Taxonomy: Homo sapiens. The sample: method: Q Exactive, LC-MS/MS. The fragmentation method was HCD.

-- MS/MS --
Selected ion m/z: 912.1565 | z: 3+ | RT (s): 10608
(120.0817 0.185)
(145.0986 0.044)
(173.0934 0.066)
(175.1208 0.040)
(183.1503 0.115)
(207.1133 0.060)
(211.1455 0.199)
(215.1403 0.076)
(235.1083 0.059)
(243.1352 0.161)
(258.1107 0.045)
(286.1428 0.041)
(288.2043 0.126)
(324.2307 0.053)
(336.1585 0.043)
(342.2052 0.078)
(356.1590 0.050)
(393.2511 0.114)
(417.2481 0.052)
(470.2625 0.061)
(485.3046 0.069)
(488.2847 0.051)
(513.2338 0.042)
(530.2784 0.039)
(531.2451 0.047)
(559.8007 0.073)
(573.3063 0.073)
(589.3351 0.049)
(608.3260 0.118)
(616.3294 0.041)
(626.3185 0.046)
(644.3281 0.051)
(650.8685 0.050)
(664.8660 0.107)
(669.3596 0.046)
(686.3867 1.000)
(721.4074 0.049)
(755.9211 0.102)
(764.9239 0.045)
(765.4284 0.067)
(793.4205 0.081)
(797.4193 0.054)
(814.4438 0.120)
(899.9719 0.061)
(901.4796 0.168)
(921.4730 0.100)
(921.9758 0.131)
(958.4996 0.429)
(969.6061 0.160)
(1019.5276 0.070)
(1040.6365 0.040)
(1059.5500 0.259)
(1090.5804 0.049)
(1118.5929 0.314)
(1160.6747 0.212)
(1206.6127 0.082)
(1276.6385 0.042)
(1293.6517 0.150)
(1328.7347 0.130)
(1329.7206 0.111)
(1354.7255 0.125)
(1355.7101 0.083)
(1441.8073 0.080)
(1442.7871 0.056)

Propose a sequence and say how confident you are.
VGEALVSHPEVPLISFTGSQPTAERI
Confidence: almost certain, 99%

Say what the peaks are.
y2 +RI = 288.2043, y3 +E = 417.2481, y4 +A = 488.2847, y5 +T = 589.3351, y6 +P = 686.3867, y7 +Q = 814.4438, y8 +S = 901.4796, y9 +G = 958.4996, y10 +T = 1059.5500, y10^2 = 530.2784, y11 +F = 1206.6127, y12 +S = 1293.6517, b3 +VGE = 286.1428, b5 +AL = 470.2625, b8 +VSH = 793.4205, b10 +PE = 1019.5276, b11 +V = 1118.5929, b11^2 = 559.8007, b12^2 +P = 608.3260, b13 +L = 1328.7347, b13^2 = 664.8660, b14 +I = 1441.8073, b14^2 = 721.4074, b15^2 +S = 764.9239, y6-NH3 = 669.3596, y7-NH3 = 797.4193, y12-NH3 = 1276.6385, b15-H2O^2 = 755.9211, a8 = 765.4284, internal TA-CO = 145.0986, internal TA = 173.0934, internal PL-CO = 183.1503, internal SF-CO = 207.1133, internal PL = 211.1455, internal SF = 235.1083, internal GEA = 258.1107, internal PLI = 324.2307, internal SFT = 336.1585, imm F = 120.0817

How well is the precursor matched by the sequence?
The calculated value is m/z 912.1519, and the resulting error is +5.1 ppm.

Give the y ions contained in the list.
y2, y3, y4, y5, y6, y7, y8, y9, y10, y11 and y12.

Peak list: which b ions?
b3, b5, b8, b10, b11, b12, b13, b14 and b15.